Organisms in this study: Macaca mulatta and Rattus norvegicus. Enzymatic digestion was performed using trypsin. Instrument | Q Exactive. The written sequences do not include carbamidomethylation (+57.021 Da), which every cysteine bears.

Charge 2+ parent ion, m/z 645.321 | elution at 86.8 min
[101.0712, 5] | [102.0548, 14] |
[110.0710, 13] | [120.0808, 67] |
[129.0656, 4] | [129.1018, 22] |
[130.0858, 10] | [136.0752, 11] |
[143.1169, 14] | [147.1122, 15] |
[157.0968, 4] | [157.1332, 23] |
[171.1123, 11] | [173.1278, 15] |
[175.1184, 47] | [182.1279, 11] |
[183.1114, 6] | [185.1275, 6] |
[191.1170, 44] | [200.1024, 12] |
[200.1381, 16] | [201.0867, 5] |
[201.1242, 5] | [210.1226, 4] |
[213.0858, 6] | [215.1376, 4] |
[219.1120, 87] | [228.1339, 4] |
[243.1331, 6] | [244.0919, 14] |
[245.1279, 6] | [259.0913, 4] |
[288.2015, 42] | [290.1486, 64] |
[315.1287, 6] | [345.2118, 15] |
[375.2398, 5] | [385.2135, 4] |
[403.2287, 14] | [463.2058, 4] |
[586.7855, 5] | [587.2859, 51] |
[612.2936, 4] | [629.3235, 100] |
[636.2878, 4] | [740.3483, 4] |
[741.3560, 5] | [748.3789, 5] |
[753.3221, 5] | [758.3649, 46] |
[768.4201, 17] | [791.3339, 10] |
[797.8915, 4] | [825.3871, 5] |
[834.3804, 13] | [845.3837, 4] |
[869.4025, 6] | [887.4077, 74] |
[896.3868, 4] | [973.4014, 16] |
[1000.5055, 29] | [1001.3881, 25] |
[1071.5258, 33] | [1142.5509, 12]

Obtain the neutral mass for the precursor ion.
A neutral mass of 1288.627 Da follows from (m/z − 1.00728) × 2.

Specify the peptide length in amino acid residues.
Residues: 11.

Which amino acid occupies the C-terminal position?
R (arginine).

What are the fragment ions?
y1 175.1184
y5 629.3235
y9 1071.5258
y10 1142.5509
b2 219.1120
b3 290.1486
b4 403.2287
b7 758.3649
b8 887.4077
y3-H2O 385.2135
y5-NH3 612.2936
b7-H2O 740.3483
b8-H2O 869.4025
a2 191.1170
a4 375.2398
int AL-CO 157.1332
int AL 185.1275
int LE-CO 215.1376
int LE 243.1331
int EQ(+0.98) 259.0913
imm E 102.0548
imm F 120.0808

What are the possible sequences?
FAALEQ(+0.98)PEVER
Reliability: 99%
Other possibilities: -